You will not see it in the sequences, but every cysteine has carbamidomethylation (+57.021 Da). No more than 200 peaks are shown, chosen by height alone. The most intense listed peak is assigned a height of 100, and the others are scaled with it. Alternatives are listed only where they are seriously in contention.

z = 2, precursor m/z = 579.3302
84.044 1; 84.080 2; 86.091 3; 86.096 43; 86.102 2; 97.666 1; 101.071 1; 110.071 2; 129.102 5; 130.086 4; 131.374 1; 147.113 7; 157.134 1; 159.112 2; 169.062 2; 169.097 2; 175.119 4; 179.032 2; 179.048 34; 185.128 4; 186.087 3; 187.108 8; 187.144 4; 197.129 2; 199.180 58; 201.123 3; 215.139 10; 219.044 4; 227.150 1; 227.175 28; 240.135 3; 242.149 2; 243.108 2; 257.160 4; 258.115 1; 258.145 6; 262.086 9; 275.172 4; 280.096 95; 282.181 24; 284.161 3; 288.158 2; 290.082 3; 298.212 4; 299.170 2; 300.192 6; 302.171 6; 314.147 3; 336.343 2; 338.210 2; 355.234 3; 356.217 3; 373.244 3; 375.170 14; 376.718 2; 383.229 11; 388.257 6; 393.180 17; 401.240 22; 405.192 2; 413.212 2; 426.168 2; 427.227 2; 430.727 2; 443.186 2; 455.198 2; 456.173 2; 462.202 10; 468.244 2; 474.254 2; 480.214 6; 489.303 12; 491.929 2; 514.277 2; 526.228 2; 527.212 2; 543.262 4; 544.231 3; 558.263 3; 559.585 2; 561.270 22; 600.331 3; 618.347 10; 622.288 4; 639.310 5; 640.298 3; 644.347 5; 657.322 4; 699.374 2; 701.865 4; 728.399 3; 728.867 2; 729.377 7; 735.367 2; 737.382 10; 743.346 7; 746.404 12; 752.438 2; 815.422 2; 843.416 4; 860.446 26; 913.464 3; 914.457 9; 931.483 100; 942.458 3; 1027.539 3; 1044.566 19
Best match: ILANQETLQK, very strong
Cleavages seen: 9 of 9
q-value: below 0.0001
Protein: Uncharacterized protein (TGME49_306190, A0A125YVN5)
Neutral mass: 1156.646 Da
Order taken from the database: none
Labelled peaks:
84.04	imm(E-H2O)
84.08	imm(K-NH3)
86.10	imm(L/I)
101.07	imm(Q)
129.10	y(1)-H2O
130.09	y(1)-NH3
147.11	y(1)
157.13	LA-CO internal
185.13	LA internal
186.09	AN internal
187.14	TL-CO internal
197.13	TL-H2O internal
199.18	a(2)
215.14	TL internal
227.18	b(2)
242.15	LQ internal
243.11	NQ internal
257.16	y(2)-H2O
258.15	y(2)-NH3
275.17	y(2)
298.21	b(3)
299.17	LAN internal
314.15	ANQ internal
388.26	y(3)
427.23	LANQ internal
430.73	y(7)²⁺
443.19	ANQE internal
489.30	y(4)
514.28	y(9)-NH3²⁺
600.33	y(5)-H2O
618.35	y(5)
728.40	y(6)-H2O
729.38	y(6)-NH3
746.40	y(6)
843.42	y(7)-NH3
860.45	y(7)
914.46	y(8)-NH3
931.48	y(8)
1027.54	y(9)-NH3
1044.57	y(9)

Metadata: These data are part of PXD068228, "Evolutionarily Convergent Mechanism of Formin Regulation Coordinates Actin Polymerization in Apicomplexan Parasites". The specimen is from Toxoplasma gondii ME49. Sample details: strain: ME49; extract: in-gel tryptic digest. Protease for the digest: trypsin. Source instrument: Orbitrap Eclipse.